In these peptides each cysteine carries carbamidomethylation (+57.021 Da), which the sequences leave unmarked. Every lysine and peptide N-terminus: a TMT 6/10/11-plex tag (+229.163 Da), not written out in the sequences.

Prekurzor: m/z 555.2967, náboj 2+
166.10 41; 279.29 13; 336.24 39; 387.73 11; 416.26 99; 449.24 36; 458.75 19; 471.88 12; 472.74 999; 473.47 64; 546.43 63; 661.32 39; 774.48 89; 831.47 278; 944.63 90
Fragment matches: 166.10: y(1) | 279.29: y(2) | 336.24: y(3) | 449.24: y(4) | 546.43: p-18^2+ | 661.32: b(4) | 774.48: b(5) | 831.47: b(6) | 944.63: b(7)
Putative IDs:
#1 GCDVLGLF 0.99
Molecular formula: C47[13C]4H81N10[15N]O14S; Precursor error: -0.1 ppm; Explained intensity: 36%; Bond coverage: 4 of 7; From protein: BOS complex subunit TMEM147 (PAPYR_3786, A0ABQ8UTJ4); Position in protein: 76-83; Measured neutral mass: 1108.579 Da; Termini: one end was not made by the enzyme; Order taken from the database: G1-V4

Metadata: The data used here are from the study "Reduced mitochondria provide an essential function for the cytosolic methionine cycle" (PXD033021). Biological source: Paratrimastix pyriformis. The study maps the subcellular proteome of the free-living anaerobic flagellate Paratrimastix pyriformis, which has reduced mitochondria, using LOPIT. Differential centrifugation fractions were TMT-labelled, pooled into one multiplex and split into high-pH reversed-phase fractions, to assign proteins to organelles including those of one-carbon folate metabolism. Experimental condition: material: cells; tmt channels: differential centrifugation subcellular fractions (LOPIT). The digest was prepared with trypsin. Measured on Orbitrap Fusion (CID). Expect fragment mass errors of up to 0.5 m/z.